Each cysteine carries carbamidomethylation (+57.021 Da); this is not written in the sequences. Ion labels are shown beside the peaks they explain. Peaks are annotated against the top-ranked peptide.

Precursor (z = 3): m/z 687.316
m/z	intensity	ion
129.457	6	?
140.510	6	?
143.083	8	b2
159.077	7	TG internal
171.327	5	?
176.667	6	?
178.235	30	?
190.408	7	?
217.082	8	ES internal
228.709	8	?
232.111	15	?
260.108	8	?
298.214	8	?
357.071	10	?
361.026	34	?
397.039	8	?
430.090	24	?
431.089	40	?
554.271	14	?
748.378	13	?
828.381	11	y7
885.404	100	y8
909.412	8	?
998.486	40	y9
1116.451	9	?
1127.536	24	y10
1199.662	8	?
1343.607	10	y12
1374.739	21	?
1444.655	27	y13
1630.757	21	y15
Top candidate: AATGESVTSEELGGADLHCR [probable]
Modifications: only the fixed ones | Molecular formula: C82H134N26O34S | Calculated mass: 2058.9276 Da | Cleavages seen: 8 of 19 | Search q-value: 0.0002 | Taxon: Trichoplusia ni | Neutral mass: 2058.926 Da | Residues whose order the peaks leave open: T3-E5, S6-V7, S9-E10, G14-R20

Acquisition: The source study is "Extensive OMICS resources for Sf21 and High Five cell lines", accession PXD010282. Species listed for the study: Spodoptera frugiperda and Trichoplusia ni. Sample conditions: strain: High Five; material: cells; extract: tryptic peptides, high pH reversed-phase prefractionated; method: MaxQuant Andromeda peak list, HCD FTMS. Protease: trypsin. Processing: isotope clusters collapsed and converted to charge 1; other peaks left as measured.